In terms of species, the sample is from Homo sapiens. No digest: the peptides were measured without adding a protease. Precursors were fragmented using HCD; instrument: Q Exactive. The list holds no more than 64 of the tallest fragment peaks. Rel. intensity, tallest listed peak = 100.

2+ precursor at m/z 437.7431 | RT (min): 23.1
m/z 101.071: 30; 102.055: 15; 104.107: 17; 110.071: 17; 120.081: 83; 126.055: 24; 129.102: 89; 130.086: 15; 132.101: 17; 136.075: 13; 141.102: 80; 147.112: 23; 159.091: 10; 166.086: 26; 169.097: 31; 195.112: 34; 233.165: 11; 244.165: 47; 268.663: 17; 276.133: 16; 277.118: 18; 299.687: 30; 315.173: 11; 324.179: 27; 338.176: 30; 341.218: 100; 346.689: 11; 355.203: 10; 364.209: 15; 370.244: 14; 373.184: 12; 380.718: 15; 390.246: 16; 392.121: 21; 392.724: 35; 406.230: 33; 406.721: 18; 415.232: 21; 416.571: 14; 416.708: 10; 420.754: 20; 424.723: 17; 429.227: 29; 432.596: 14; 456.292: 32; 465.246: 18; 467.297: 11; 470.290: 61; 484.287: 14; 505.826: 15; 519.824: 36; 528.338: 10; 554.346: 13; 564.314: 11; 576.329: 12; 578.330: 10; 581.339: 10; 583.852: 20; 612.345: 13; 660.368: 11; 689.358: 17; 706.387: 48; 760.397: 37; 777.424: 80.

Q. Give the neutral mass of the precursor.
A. The expression (m/z − 1.00728) × 2 evaluates to 873.472 Da.

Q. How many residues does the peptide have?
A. Length: 8 residues.

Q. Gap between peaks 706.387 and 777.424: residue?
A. A gap of 71.037 fits alanine (A), residue mass 71.037.

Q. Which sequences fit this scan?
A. PAGKLNQF
Probability: 98%

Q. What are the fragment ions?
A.
166.09,y1
706.39,y6
777.42,y7
169.10,b2
467.30,b5
581.34,b6
355.20,b7 2+
276.13,y2-H2O
277.12,y2-NH3
689.36,y6-NH3
760.40,y7-NH3
564.31,b6-NH3
346.69,b7-NH3 2+
141.10,a2
429.23,prec-NH3 2+
370.24,internal AGKL
484.29,internal KLNQ
101.07,Q immonium
120.08,F immonium